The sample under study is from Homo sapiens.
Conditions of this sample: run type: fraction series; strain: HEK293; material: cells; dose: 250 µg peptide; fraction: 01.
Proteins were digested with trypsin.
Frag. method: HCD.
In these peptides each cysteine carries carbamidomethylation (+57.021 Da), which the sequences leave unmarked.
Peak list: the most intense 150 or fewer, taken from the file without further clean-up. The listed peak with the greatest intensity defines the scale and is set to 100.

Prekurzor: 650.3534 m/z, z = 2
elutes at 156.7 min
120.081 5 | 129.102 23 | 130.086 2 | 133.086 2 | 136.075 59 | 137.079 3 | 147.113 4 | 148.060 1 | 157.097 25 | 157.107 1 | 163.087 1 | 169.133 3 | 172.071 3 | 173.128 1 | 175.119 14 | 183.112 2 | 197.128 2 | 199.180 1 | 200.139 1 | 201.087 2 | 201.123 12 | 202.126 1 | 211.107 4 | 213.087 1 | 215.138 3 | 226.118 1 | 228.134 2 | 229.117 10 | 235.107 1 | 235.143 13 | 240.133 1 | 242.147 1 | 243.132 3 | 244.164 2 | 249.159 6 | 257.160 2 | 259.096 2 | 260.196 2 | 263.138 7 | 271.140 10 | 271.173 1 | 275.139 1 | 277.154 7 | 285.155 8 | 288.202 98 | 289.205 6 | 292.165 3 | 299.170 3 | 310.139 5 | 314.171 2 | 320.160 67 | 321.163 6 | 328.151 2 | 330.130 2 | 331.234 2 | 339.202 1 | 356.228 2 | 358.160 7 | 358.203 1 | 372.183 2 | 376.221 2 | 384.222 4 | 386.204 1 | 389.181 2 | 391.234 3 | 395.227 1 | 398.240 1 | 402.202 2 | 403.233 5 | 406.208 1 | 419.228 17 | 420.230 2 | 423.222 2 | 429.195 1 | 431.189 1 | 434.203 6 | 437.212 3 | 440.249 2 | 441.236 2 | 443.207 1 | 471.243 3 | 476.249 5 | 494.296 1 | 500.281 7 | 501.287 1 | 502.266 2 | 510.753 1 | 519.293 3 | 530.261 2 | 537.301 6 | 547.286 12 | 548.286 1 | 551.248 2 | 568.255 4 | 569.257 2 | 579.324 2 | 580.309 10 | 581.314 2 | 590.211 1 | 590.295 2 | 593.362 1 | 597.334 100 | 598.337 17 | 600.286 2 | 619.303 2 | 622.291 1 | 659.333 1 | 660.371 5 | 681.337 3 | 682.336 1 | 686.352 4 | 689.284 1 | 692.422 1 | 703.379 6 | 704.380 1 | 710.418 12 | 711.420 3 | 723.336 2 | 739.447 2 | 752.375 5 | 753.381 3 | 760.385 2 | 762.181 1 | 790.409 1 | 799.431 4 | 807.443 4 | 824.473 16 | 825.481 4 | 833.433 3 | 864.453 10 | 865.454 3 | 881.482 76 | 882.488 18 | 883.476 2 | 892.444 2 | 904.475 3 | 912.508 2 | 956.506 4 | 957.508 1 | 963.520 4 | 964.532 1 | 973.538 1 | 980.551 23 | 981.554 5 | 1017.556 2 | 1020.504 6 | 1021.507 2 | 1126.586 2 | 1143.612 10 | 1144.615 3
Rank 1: (+43.01)-IYVGNLPPDIR
Confidence: confident
Formula: C59H94N16O17
Theoretical neutral mass: 1298.6983 Da
Precursor error: -4.6 ppm
Cleavages seen: 10 of 10
Explained peaks: 597.334 (y5) | 288.202 (y2) | 881.482 (y8) | 320.160 (b2) | 136.075 (immonium Y) | 157.097 (b1) | 980.551 (y9) | 129.102 (a1) | 882.488 (y8 13C) | 419.228 (b3) | 598.337 (y5 13C) | 175.119 (y1) | 235.143 (internal YV-CO) | 710.418 (y6) | 201.123 (internal DI-CO) | 864.453 (y8-NH3) | 580.309 (y5-NH3) | 271.140 (internal VGN) | 1143.612 (y10) | 229.117 (internal DI) | 285.155 (internal GNL) | 263.138 (internal YV) | 500.281 (y4) | 703.379 (b6) | 289.205 (y2 13C) | 321.163 (b2 13C) | 434.203 (internal YVGN) | 476.249 (b4) | 403.233 (y3) | 310.139 (internal PPD) | 981.554 (y9 13C) | 686.352 (b6-NH3) | 384.222 (internal VGNL) | 963.520 (y9-NH3) | 172.071 (internal GN) | 865.454 (y8-NH3 13C) | 711.420 (y6 13C) | 299.170 (y5 2+) | 391.234 (a3) | 1144.615 (y10 13C) | 292.165 (a2) | 137.079 (immonium Y 13C) | 423.222 (internal LPPD) | 1126.586 (y10-NH3) | 228.134 (internal NL) | 590.295 (b5) | 420.230 (b3 13C) | 581.314 (y5-NH3 13C) | 579.324 (y5-H2O) | 386.204 (y3-NH3) | 157.107 (y1-H2O) | 964.532 (y9-NH3 13C) | 213.087 (internal PD) | 704.380 (b6 13C) | 501.287 (y4 13C) | 202.126 (internal DI-CO 13C) | 271.173 (y2-NH3) | 200.139 (internal NL-CO)